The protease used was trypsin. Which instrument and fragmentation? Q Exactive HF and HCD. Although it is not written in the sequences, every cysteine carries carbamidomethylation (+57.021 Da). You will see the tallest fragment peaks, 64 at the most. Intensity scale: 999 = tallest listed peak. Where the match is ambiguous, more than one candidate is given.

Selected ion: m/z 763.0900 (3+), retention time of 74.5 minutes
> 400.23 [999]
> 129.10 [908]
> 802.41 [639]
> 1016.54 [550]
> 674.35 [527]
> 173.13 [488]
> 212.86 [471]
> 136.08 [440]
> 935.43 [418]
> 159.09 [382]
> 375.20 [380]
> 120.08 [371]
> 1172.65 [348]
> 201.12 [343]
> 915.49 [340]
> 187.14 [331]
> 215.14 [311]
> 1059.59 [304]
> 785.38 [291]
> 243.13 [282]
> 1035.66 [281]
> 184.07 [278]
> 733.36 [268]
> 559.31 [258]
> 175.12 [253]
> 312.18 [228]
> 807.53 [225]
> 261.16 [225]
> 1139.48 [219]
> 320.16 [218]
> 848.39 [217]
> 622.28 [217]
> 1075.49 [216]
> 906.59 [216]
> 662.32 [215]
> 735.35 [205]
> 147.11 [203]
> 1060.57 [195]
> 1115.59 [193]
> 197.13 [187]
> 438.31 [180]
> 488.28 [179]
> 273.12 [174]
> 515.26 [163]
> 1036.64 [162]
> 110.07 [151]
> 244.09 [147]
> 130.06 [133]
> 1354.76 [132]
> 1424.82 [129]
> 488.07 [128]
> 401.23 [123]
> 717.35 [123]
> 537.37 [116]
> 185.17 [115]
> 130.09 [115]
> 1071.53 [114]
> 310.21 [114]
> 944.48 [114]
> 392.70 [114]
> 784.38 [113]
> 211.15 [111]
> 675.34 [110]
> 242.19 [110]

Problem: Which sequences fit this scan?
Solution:
1. ISYEELKPVIVTIQDAINNK | 0.99

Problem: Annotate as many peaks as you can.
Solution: y_1-H2O = 129.10, y_1-NH3 = 130.09, imm. Y = 136.08, y_1 = 147.11, a_2 = 173.13, int TI-CO = 187.14, int PV = 197.13, b_2 = 201.12, int TI = 215.14, int LK = 242.19, int EL = 243.13, int QD = 244.09, y_2 = 261.16, int PVI = 310.21, y_3 = 375.20, y_7-H2O(2+) = 392.70, int LKPV = 438.31, y_4 = 488.28, b_5 = 622.28, y_6 = 674.35, b_6-H2O = 717.35, b_6 = 735.35, y_7-NH3 = 785.38, y_7 = 802.41, y_8 = 915.49, y_9 = 1016.54, b_10 = 1172.65, b_12-H2O = 1354.76, y_13 = 1424.82

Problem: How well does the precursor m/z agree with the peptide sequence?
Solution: The calculated value is m/z 763.0896, and the resulting error is +0.5 ppm.

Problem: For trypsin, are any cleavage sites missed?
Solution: It has none.

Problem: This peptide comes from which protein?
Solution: Xanthine dehydrogenase/oxidase (xdh, E7F022), residues 708 to 727.